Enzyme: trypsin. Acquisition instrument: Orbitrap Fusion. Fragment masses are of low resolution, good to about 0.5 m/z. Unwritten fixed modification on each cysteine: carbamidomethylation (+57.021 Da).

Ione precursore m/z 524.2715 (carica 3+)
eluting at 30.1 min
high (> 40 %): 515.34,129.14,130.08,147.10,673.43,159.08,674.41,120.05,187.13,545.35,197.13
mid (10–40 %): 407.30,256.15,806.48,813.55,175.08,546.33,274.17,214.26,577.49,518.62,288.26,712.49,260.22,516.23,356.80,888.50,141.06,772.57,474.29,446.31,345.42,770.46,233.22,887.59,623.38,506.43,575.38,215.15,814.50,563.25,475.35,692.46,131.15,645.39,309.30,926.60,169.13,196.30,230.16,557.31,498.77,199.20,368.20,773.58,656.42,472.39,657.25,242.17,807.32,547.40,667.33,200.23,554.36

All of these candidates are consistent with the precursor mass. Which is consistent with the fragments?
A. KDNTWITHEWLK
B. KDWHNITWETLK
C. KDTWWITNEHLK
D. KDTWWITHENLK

The answer is A.

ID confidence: secure
Explained peaks:
ion	m/z
y1+	147.10
y2+	260.22
y3+	446.31
y4+	575.38
y4++	288.26
y5+	712.49
y5++	356.80
y6+	813.55
y6++	407.30
y7+	926.60
b4++	230.16
b5+	645.39
b8++	498.77
b9++	563.25
b10++	656.42
y1-H2O+	129.14
y2-H2O+	242.17
precursor-H2O+++	518.62
immonium W	159.08
y6+ M+1	814.50